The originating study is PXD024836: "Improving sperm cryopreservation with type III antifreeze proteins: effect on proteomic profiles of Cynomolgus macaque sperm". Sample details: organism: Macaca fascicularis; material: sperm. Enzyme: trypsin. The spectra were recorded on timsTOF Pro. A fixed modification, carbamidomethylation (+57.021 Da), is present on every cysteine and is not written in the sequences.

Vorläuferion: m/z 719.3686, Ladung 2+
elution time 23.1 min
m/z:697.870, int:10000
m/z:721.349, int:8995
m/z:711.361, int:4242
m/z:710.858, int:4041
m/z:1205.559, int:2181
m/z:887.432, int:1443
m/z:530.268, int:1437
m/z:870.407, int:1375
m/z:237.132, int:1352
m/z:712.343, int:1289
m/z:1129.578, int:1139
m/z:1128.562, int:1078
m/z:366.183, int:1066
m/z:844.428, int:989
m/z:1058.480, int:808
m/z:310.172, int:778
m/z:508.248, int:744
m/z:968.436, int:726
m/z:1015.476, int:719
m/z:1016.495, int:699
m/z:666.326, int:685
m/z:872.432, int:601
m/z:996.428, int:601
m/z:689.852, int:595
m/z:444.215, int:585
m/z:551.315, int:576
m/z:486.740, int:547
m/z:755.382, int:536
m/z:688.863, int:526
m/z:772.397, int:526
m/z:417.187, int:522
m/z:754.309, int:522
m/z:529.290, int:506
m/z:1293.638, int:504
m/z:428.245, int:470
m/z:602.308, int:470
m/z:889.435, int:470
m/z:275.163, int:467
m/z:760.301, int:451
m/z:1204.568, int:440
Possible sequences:
1) RMELK(carb)ADQLYK, more likely than not, 75%
Measured neutral mass: 1436.723 Da
Peak labels: y2 = 310.172 | y4 = 551.315 | b3 = 417.187 | b4 = 530.268 | b6 = 772.397 | b7 = 887.432 | b7++ = 444.215 | b8 = 1015.476 | b8++ = 508.248 | b9 = 1128.562 | b6-NH3 = 755.382 | b7-NH3 = 870.407 | precursor-NH3++ = 710.858 | precursor-NH3++ iso1 = 711.361